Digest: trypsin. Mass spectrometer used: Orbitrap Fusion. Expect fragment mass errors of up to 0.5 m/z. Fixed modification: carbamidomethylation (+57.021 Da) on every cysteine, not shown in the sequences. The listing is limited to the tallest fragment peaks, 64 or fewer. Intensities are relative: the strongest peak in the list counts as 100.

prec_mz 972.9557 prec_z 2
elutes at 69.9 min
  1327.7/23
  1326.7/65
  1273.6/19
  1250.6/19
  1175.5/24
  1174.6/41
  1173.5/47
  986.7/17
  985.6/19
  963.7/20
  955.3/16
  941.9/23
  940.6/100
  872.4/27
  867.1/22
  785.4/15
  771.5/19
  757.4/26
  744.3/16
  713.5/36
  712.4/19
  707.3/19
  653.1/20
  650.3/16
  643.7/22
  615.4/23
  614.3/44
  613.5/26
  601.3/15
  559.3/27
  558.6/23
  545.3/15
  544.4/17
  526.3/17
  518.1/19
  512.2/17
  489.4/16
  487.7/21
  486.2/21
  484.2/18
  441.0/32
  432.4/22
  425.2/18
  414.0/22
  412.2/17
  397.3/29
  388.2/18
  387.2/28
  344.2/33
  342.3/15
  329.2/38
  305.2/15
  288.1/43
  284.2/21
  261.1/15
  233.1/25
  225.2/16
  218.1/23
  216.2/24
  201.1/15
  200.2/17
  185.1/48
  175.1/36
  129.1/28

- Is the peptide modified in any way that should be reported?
  Negative.

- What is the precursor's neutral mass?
  1943.897 Da, found by subtracting 1.00728 from the m/z and multiplying the difference by 2.

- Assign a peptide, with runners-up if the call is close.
  EMTADAPLMLDHLSDSAK (almost certain, 99%)

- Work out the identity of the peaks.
  m/z 218.1: y2
m/z 305.2: y3
m/z 757.4: y7
m/z 872.4: y8
m/z 985.6: y9
m/z 1326.7: y12
m/z 261.1: b2
m/z 129.1: y1-H2O
m/z 200.2: y2-H2O
m/z 344.2: b3-H2O
m/z 601.3: b6-H2O
m/z 233.1: a2
m/z 1327.7: y12+i

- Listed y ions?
  y2, y3, y7, y8, y9 and y12.

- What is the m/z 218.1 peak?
  Peak at m/z 218.1, assigned y2: the last 2 residues (AK), charge 1+.